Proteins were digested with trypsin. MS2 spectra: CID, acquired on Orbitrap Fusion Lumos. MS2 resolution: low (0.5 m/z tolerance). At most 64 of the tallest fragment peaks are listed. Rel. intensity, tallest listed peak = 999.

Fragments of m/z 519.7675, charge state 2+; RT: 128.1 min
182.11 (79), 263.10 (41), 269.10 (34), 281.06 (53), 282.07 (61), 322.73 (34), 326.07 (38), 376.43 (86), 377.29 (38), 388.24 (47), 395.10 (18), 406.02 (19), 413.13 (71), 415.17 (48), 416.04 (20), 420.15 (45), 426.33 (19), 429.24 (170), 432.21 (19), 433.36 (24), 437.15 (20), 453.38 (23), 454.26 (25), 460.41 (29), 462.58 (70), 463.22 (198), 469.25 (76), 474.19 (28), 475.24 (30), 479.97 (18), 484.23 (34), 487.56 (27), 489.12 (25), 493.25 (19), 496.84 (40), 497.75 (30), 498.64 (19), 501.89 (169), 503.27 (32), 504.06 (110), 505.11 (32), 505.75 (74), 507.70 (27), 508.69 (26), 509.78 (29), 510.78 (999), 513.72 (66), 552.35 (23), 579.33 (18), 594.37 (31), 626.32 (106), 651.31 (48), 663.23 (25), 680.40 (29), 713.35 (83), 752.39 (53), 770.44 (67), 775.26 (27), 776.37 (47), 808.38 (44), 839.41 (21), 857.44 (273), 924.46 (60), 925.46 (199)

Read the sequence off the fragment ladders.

The neutral mass is 1037.520 Da for the 2+ precursor at m/z 519.7675.

y ions in order from the C-terminus, measured from water plus a proton (19.018):
y1 182.11: +163.09 = Y
y2 269.10: +86.99 = S
y3 326.07: +56.97 = G
y4 413.13: +87.06 = S
y? 680.40: +267.27 = an open gap
From the final y ion to the whole peptide (MH+): 358.13 = E with the terminal +229.16

Start at 1.007 (a proton) and follow the b series from the N-terminus:
b? 626.32: +625.31 = an open gap
b? 713.35: +87.03 = S
b? 770.44: +57.09 = G
b? 857.44: +87.00 = S
From the final b ion to the whole peptide (MH+ minus water): 163.08 = Y

Result: [TMT6plex]-E{267.27}SGSY, incomplete where a mass is shown.

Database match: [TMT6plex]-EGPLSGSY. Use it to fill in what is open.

GPL accounts for the 267.27 gap (calc. 267.158).
Total: 1037.523 Da calculated, 1037.520 Da from the precursor.

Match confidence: high, 99%
Marked peaks: 182.11 = y1, 269.10 = y2, 326.07 = y3, 388.24 = a2, 395.10 = y4-H2O, 413.13 = y4, 510.78 = precursor-H2O++, 626.32 = b4, 680.40 = y7, 713.35 = b5, 752.39 = b6-H2O, 770.44 = b6, 839.41 = b7-H2O, 857.44 = b7